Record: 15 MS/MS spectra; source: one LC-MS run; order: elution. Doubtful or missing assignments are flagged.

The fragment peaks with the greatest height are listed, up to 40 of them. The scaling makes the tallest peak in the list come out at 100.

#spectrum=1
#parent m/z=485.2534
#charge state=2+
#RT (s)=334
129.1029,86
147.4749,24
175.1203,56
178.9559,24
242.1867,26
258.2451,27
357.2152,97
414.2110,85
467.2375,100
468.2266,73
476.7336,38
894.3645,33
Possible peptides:
#1 IKHDWDR, 40%
Assignments: y1 175.1203, b2 242.1867, prec-NH3(2+) 476.7336

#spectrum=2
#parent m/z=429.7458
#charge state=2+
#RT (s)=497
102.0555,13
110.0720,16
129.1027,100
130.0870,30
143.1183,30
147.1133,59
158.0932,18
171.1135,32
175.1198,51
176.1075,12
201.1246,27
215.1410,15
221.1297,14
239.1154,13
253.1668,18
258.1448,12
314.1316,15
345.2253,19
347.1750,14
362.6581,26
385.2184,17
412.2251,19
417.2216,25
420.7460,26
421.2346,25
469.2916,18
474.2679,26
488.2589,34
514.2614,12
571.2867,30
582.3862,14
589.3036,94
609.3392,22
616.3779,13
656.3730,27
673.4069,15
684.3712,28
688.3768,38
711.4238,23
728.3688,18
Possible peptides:
#1 LRDEGIR, 80%
Assignments: immonium E 102.0555, y1-NH3 158.0932, y1 175.1198, b2-NH3 253.1668, y3 345.2253, b3 385.2184, prec-H2O(2+) 420.7460, prec-NH3(2+) 421.2346, y4 474.2679, b4 514.2614, b5 571.2867, y5 589.3036, a6 656.3730, b6 684.3712, y6-NH3 728.3688

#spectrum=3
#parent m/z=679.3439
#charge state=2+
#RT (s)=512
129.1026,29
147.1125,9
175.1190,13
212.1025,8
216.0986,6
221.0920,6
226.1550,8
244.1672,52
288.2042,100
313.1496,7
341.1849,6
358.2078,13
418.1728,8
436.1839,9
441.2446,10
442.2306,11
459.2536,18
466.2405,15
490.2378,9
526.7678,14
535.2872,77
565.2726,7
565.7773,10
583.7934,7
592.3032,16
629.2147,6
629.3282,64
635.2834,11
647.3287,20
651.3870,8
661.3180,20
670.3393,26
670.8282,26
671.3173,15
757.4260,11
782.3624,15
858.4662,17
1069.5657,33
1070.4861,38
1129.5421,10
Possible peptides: unidentified

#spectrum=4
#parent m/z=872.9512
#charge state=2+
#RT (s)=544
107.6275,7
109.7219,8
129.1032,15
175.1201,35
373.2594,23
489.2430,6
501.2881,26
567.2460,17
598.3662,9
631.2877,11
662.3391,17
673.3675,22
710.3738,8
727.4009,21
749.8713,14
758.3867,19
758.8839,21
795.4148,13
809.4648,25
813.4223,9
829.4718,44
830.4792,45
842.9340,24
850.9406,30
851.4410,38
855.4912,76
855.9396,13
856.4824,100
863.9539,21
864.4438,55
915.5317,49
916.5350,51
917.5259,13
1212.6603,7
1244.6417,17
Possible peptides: no confident match

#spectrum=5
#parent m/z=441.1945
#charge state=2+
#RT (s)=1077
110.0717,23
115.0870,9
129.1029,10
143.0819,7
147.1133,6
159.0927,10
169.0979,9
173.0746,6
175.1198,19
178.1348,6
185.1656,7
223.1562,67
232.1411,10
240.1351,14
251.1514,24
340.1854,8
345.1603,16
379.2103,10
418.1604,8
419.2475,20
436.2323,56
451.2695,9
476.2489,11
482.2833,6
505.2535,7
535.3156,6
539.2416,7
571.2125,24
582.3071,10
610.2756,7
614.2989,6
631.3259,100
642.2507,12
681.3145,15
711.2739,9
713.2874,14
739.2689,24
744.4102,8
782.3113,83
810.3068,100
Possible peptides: no reliable match

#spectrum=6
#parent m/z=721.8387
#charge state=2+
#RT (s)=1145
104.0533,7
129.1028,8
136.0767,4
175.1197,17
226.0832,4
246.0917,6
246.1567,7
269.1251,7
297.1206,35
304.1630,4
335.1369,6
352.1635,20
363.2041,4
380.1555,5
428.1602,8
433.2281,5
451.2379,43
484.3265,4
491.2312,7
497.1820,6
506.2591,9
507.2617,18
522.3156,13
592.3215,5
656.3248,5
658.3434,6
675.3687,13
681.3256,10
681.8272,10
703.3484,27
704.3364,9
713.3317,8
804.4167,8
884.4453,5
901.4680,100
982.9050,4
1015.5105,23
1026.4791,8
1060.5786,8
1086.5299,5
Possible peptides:
#1 MPQFETKYDGAR, 50%
Assignments: immonium M 104.0533, immonium Y 136.0767, y1 175.1197, y2 246.1567, y11(2+) 656.3248, prec-NH3(2+) 713.3317, y9 1086.5299

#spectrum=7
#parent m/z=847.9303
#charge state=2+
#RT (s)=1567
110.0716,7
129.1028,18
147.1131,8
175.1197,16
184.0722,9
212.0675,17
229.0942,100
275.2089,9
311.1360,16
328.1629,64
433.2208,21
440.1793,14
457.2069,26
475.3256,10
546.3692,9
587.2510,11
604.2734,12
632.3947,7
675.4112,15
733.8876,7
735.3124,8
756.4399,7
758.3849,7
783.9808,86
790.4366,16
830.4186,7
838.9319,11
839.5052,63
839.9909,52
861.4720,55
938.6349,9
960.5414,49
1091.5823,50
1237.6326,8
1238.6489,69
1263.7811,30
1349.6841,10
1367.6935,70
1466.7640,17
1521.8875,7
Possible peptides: not identified

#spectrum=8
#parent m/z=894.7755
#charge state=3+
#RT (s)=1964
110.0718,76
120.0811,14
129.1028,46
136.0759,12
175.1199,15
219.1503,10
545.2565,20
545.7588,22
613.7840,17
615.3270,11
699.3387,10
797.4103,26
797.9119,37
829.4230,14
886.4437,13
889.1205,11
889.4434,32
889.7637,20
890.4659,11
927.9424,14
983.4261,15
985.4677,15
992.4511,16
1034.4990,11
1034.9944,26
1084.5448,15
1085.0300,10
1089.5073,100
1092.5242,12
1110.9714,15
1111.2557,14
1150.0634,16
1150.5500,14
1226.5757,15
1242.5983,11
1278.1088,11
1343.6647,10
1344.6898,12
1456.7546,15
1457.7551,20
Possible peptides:
#1 KAGQMVVDVTGGEGIHPPNLM(ox)VGGM(ox)R, 50%
Assignments: immonium H 110.0718, b3-H2O(2+) 120.0811, y1 175.1199, b6 615.3270, b8 829.4230, y20(2+) 1034.4990, y20(2+)+i 1034.9944

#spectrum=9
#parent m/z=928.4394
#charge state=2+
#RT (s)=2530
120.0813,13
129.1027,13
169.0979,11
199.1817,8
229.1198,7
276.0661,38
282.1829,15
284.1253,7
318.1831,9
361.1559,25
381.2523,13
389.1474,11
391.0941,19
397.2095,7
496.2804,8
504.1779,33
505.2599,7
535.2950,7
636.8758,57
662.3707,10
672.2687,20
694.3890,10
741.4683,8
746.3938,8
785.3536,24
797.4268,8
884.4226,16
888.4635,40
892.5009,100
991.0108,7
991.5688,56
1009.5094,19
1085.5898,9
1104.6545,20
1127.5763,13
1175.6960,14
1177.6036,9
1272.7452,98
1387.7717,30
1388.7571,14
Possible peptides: no peptide assigned

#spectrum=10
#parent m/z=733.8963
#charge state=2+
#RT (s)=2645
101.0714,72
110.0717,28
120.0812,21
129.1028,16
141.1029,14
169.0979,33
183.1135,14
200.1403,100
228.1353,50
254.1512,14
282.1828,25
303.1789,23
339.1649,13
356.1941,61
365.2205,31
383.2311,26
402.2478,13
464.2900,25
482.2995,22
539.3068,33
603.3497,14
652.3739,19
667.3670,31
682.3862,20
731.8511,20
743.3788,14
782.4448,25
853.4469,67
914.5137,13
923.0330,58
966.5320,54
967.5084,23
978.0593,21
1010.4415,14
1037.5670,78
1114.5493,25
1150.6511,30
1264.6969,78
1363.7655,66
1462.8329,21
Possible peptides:
#1 GPVVFFVDHFFR, 25%
Assignments: immonium H 110.0717, immonium F 120.0812, b3 254.1512, y8 1114.5493
Apparently also in the isolation window: NLQPALTVVNLALWQHVAGR, 3+, precursor 734.09. Ions: b2 228.1353, y3 303.1789, b3 356.1941, y4 402.2478, y5 539.3068, y6 667.3670, y7 853.4469, y8 966.5320, y9 1037.5670, y10 1150.6511, y11 1264.6969, y12 1363.7655, y13 1462.8329

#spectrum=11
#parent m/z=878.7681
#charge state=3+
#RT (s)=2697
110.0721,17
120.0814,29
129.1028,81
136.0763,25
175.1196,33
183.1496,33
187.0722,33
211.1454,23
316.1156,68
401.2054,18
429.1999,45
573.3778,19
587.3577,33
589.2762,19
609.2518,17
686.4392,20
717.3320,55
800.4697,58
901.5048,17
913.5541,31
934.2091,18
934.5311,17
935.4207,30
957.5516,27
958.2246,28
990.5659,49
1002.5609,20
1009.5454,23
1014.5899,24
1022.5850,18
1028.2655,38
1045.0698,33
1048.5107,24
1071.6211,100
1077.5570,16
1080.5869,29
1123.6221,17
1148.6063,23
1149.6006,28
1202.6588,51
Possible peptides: none found

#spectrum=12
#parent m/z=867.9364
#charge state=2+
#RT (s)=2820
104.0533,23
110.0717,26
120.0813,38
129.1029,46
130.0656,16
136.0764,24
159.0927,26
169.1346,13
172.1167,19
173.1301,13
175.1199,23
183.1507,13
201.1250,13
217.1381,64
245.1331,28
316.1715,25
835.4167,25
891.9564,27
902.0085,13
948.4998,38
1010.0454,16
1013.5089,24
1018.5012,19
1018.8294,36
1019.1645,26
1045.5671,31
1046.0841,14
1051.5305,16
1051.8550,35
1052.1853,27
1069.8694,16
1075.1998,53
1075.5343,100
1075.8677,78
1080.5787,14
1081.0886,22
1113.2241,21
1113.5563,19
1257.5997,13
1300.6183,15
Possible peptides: not identified

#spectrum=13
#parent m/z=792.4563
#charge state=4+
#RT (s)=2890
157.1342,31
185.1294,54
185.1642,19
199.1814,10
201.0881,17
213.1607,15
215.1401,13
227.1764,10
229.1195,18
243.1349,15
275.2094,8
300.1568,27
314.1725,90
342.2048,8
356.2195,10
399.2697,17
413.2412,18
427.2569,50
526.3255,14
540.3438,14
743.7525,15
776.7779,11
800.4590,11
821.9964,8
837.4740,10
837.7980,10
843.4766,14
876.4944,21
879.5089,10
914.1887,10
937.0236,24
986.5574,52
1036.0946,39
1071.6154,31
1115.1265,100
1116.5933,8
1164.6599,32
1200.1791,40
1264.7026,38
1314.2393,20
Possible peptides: no peptide assigned

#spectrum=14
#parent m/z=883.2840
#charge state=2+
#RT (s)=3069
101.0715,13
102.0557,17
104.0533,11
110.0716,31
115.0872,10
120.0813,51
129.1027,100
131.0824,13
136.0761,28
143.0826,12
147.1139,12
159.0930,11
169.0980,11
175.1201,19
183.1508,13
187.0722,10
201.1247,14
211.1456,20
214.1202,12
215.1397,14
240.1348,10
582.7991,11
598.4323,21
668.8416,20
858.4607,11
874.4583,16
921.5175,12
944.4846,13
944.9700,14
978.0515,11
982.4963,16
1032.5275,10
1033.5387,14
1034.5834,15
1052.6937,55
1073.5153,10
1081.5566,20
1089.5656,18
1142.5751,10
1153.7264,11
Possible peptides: unknown

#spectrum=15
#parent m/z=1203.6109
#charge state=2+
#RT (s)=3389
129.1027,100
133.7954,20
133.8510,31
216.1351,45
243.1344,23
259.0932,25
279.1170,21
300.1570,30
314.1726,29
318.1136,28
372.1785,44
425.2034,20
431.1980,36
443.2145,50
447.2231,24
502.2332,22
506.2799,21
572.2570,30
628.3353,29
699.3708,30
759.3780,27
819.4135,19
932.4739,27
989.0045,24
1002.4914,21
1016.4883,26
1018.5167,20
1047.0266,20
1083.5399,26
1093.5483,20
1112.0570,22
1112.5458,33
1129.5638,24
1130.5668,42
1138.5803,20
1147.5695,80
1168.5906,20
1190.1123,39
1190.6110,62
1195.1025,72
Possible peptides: none found

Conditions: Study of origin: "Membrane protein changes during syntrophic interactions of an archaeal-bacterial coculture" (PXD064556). Organisms in this study: Nitratidesulfovibrio vulgaris str. Hildenborough and Methanococcus maripaludis S2. Conditions of this sample: material: whole cells; medium: CCMA medium, anaerobic, 37 °C; time: stationary phase. Protease: trypsin. Acquisition: HCD on Orbitrap Exploris 480.